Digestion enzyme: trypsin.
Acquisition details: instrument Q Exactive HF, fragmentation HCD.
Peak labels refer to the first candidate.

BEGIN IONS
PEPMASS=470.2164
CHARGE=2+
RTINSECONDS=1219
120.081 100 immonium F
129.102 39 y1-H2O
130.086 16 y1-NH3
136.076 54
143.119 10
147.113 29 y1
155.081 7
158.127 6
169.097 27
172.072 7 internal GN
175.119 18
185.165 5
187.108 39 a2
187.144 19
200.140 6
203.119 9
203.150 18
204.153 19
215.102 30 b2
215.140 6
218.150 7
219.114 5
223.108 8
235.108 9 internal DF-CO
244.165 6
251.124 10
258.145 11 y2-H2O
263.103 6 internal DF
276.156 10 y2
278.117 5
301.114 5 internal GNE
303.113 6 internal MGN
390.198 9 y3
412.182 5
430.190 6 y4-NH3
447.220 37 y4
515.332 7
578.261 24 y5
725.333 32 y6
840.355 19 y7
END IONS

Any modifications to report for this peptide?
Nope.

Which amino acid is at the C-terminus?
Lysine, i.e. K.

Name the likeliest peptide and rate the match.
VDFMGNEK
Confidence: 99%
Next best: none found

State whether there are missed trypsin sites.
There are none.

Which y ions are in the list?
y1, y2, y3, y4, y5, y6 and y7.

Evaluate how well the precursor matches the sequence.
The deviation from the calculated m/z of 470.2157 is +1.6 ppm.